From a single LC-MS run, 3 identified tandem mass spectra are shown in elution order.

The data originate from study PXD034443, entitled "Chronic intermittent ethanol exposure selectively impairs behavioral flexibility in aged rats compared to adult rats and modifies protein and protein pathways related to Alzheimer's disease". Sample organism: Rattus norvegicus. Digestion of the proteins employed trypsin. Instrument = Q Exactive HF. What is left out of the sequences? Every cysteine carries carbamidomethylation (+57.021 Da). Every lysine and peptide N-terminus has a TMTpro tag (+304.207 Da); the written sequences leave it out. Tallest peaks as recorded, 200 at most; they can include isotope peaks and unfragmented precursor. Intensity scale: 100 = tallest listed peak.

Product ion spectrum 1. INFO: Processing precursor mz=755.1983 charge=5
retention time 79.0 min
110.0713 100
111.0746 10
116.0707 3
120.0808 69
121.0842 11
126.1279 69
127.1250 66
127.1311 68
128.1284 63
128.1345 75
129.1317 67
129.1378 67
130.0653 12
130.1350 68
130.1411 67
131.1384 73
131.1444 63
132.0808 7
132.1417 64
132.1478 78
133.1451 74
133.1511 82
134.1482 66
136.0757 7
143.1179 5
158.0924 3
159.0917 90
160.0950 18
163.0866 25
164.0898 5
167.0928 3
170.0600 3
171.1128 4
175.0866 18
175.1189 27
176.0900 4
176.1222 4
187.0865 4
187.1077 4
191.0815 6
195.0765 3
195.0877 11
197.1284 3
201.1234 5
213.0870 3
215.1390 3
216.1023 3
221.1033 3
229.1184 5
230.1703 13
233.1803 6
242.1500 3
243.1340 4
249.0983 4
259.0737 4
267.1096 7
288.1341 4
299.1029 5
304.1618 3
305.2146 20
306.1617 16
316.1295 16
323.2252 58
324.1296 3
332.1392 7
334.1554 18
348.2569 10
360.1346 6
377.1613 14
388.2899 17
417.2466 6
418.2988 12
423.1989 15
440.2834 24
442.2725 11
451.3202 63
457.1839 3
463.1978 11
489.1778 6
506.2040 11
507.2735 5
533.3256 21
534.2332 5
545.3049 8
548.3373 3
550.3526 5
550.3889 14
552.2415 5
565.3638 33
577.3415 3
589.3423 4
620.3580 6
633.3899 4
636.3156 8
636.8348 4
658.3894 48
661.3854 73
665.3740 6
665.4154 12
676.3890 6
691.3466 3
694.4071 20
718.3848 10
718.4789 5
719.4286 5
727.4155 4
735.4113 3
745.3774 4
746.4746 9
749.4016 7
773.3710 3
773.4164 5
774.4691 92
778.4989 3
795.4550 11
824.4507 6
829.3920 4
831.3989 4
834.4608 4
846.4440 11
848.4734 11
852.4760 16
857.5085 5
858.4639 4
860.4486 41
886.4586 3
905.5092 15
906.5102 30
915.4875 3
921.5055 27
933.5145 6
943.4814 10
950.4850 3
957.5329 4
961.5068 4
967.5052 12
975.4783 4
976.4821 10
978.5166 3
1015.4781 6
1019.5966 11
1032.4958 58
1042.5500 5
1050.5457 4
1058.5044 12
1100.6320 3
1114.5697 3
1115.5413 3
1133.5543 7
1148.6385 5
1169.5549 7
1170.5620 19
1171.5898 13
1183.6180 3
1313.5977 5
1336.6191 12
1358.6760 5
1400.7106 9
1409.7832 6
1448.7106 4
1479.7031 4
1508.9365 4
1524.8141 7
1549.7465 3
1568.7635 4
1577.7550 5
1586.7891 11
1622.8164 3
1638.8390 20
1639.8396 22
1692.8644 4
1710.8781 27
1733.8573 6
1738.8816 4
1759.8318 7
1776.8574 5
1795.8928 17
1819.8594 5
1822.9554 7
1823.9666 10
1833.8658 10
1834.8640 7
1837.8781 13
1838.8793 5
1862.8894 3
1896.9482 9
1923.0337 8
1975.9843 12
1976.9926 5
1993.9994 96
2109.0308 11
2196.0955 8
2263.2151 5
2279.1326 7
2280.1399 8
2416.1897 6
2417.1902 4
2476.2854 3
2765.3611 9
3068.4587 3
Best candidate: HFEQMKDDAIVCNIGHFDVEIDVK
Estimated confidence: 99%
Modified residues: only the fixed ones; Calculated monoisotopic mass: 3770.9582 Da; Precursor mass error: -0.8 ppm; Intensity explained: 47%
Fragment annotation:
110.0713  imm. H
133.1511  reporter
132.1478  reporter
128.1345  reporter
133.1451  reporter
131.1384  reporter
120.0808  imm. F
126.1279  reporter
130.1350  reporter
127.1311  reporter
130.1411  reporter
129.1317  reporter
129.1378  reporter
127.1250  reporter
134.1482  reporter
132.1417  reporter
131.1444  reporter
451.3202  y(1)
128.1284  reporter
1710.8781  b(9)
1639.8396  b(8)
305.2146  whole tag
550.3889  y(2)
665.4154  y(3)
846.4440  b(4)
121.0842  imm. F 13C
442.2725  b(1)
111.0746  imm. H 13C
1823.9666  b(10)
718.3848  b(3)
1923.0337  b(11)
1524.8141  b(7)
1409.7832  b(6)
589.3423  b(2)
1692.8644  b(9)-H2O
1622.8164  b(8)-NH3
457.1839  internal GHFD
778.4989  y(4)
Probably mixed in: IDQLMIEM[Oxidation]DGTENK (3+), giving b(2) 533.3256, y(2) 565.3638, b(3) 661.3854, y(3) 694.4071, b(4) 774.4691, y(4) 795.4550, y(5) 852.4760, b(5) 905.5092, y(6) 967.5052

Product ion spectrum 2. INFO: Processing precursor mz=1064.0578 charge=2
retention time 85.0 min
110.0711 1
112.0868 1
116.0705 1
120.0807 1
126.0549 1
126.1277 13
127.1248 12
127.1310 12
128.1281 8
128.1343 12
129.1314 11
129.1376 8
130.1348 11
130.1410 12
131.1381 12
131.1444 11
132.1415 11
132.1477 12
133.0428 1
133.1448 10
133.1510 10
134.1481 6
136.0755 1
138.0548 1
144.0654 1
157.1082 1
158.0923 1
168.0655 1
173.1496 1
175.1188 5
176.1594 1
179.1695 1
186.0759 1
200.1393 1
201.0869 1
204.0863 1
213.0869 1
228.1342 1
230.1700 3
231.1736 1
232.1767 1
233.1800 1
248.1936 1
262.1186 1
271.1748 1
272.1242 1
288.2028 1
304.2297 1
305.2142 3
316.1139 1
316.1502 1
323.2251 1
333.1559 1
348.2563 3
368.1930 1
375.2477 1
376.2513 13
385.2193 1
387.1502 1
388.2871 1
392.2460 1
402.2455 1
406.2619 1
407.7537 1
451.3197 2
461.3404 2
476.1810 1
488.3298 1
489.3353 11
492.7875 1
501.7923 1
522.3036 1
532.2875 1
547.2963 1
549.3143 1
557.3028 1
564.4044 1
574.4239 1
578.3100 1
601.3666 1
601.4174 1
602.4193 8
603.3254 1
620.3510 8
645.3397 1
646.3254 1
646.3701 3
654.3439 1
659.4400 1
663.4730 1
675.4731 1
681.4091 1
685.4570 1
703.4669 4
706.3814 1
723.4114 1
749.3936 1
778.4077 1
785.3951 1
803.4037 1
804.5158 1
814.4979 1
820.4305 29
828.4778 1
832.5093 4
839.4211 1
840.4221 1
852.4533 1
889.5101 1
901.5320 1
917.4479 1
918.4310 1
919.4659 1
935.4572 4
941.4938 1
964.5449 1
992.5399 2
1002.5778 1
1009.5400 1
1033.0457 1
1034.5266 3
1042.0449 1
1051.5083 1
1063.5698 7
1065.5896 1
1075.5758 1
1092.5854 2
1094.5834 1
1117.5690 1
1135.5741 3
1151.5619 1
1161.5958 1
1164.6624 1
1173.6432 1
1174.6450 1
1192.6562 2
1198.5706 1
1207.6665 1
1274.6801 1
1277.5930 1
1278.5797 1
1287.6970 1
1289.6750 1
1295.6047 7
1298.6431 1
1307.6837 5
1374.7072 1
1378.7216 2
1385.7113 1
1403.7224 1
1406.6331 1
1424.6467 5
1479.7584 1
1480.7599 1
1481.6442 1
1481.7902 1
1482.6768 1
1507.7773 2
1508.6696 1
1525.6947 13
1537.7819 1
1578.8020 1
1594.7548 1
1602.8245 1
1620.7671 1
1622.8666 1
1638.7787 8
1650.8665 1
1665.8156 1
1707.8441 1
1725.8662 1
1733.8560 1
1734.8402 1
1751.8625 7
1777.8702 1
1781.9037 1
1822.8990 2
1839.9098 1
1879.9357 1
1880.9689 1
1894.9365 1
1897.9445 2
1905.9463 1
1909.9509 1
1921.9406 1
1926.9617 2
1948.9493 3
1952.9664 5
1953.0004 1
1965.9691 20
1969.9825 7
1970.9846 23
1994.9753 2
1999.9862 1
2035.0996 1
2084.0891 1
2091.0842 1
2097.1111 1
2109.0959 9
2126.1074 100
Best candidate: ALLTECTVDAEAFNLR
Estimated confidence: 99%
Modified residues: only the fixed ones; Calculated monoisotopic mass: 2126.1002 Da; Precursor mass error: +0.4 ppm; Intensity explained: 60%
Fragment annotation:
820.4305  y(7)
126.1277  reporter
376.2513  b(1)
1525.6947  y(13)
127.1248  reporter
127.1310  reporter
131.1381  reporter
128.1343  reporter
132.1477  reporter
130.1410  reporter
129.1314  reporter
130.1348  reporter
131.1444  reporter
489.3353  b(2)
132.1415  reporter
133.1448  reporter
133.1510  reporter
1638.7787  y(14)
602.4193  b(3)
129.1376  reporter
620.3510  y(5)
128.1281  reporter
1295.6047  y(11)
1751.8625  y(15)
134.1481  reporter
1307.6837  b(9)
1424.6467  y(12)
175.1188  y(1)
832.5093  b(5)
703.4669  b(4)
935.4572  y(8)
348.2563  a(1)
1135.5741  y(10)
305.2142  whole tag
1034.5266  y(9)
1822.8990  b(14)-NH3
992.5399  b(6)
1192.6562  b(8)
461.3404  a(2)
1378.7216  b(10)
574.4239  a(3)
288.2028  y(2)
749.3936  y(6)
385.2193  y(3)-NH3
549.3143  y(4)
1174.6450  b(8)-H2O
814.4979  b(5)-H2O
1406.6331  y(12)-H2O
402.2455  y(3)
1578.8020  b(12)
120.0807  imm. F
964.5449  a(6)
271.1748  y(2)-NH3
158.0923  y(1)-NH3
918.4310  y(8)-NH3
1075.5758  b(7)-H2O
685.4570  b(4)-H2O
803.4037  y(7)-NH3
804.5158  a(5)
1278.5797  y(11)-NH3
532.2875  y(4)-NH3
228.1342  internal NL
200.1393  internal NL-CO
1725.8662  b(13)
1953.0004  b(15)
476.1810  internal CTVD
1733.8560  y(15)-H2O
333.1559  internal AFN
157.1082  y(1)-H2O
112.0868  imm. R-NH3
603.3254  y(5)-NH3
1620.7671  y(14)-H2O
1289.6750  b(9)-H2O
262.1186  internal FN
272.1242  internal AEA
675.4731  a(4)
1117.5690  y(10)-H2O
133.0428  imm. C(cam)
387.1502  internal DAEA
201.0869  internal AE
1277.5930  y(11)-H2O
1508.6696  y(13)-NH3
1707.8441  b(13)-H2O
316.1139  internal DAE
1839.9098  b(14)
1164.6624  a(8)
917.4479  y(8)-H2O
316.1502  internal TVD

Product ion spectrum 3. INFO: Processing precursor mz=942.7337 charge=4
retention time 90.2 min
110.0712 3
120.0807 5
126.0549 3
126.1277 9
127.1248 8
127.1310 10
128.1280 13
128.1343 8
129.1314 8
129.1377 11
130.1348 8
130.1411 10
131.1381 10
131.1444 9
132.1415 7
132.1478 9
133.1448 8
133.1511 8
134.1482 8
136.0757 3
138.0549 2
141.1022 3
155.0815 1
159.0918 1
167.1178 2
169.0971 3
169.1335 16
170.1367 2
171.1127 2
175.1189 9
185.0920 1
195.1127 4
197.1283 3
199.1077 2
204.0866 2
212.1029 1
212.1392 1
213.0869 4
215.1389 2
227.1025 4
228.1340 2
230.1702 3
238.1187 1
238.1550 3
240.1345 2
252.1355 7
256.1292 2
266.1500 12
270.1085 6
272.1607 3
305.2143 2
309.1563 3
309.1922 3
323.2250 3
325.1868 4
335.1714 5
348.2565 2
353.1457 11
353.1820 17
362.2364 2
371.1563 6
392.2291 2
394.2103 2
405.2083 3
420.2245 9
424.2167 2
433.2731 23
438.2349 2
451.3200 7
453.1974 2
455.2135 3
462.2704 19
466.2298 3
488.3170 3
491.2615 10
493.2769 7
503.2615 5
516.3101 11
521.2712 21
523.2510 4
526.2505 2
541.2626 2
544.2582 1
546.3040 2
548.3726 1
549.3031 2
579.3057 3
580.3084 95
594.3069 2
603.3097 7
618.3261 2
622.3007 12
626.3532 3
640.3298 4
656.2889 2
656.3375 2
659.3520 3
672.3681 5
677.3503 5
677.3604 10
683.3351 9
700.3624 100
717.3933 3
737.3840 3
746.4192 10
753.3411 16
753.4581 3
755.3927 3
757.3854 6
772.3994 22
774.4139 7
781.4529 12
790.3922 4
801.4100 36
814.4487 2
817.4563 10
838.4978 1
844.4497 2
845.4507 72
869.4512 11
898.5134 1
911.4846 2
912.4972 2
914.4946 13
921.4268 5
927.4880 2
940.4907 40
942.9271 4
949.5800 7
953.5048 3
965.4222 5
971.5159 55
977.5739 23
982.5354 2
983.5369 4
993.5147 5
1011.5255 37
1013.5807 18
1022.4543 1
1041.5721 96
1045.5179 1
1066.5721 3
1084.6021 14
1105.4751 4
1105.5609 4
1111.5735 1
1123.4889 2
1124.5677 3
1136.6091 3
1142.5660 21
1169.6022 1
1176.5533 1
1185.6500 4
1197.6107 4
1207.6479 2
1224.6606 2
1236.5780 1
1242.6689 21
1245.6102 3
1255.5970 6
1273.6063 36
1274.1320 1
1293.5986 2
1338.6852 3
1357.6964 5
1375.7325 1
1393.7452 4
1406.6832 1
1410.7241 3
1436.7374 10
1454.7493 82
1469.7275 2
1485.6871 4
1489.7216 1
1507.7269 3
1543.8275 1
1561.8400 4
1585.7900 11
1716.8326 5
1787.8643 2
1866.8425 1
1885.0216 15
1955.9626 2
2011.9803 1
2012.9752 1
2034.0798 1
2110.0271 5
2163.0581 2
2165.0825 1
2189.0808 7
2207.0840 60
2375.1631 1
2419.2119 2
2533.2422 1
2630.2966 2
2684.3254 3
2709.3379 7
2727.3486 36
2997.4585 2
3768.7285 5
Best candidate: GAM[Oxidation]PPAPVPPGTPAPPGPAAMMPDGTLGLTPPTTER
Estimated confidence: 99%
Modified residues: oxidation on M3; Calculated monoisotopic mass: 3766.9057 Da; Precursor mass error: -0.0 ppm; Intensity explained: 72%
Fragment annotation:
700.3624  y(6)
1041.5721  b(8)
580.3084  b(3)
1454.7493  y(14)
845.4507  b(6)
2207.0840  y(22)
971.5159  y(9)
2727.3486  y(28)
801.4100  y(7)
433.2731  b(2)
977.5739  b(8)-CH4SO
1242.6689  y(12)
521.2712  internal PPGTPA
462.2704  internal PPAPV
1013.5807  a(8)
353.1820  internal PPGT
169.1335  internal PV-CO
1084.6021  y(10)
914.4946  y(8)
128.1280  reporter
781.4529  b(6)-CH4SO
266.1500  internal PPA
516.3101  b(3)-CH4SO
129.1377  reporter
1585.7900  y(15)
1436.7374  y(14)-H2O
817.4563  a(6)
746.4192  a(5)
127.1310  reporter
677.3604  b(4)
130.1411  reporter
131.1381  reporter
491.2615  internal PPGPAA
132.1478  reporter
126.1277  reporter
131.1444  reporter
420.2245  internal PAPPG
683.3351  y(6)-NH3
175.1189  y(1)
129.1314  reporter
128.1343  reporter
133.1448  reporter
134.1482  reporter
127.1248  reporter
130.1348  reporter
133.1511  reporter
603.3097  y(5)
252.1355  internal PPG
774.4139  b(5)
132.1415  reporter
2709.3379  y(28)-H2O
2189.0808  y(22)-H2O
371.1563  internal PDGT
270.1085  internal PDG
2110.0271  y(21)
1357.6964  y(13)
1716.8326  y(16)
213.0869  internal PD
1393.7452  b(12)
1185.6500  y(11)
1561.8400  b(14)
195.1127  internal PP
169.0971  internal PA
2684.3254  b(26)
405.2083  y(3)
197.1283  internal PV
953.5048  y(9)-H2O
141.1022  internal PA-CO
272.1607  internal GTL
659.3520  b(4)-H2O
167.1178  internal PP-CO
199.1077  internal TP
2630.2966  y(27)
305.2143  whole tag
394.2103  internal PGPAA
1955.9626  y(19)
1224.6606  y(12)-H2O
362.2364  b(1)
541.2626  internal PDGTLG
240.1345  internal PAA
549.3031  internal PVPPGT
256.1292  internal PGT
526.2505  internal PPTTE
1787.8643  y(17)
215.1389  internal TL
424.2167  internal PGTPA
170.1367  internal PV-CO 13C
171.1127  internal LG
185.0920  internal PD-CO
1543.8275  b(14)-H2O
2375.1631  y(24)
2034.0798  b(20)-H2O
155.0815  internal PG
238.1187  internal PGT-H2O
1375.7325  b(12)-H2O
2533.2422  y(26)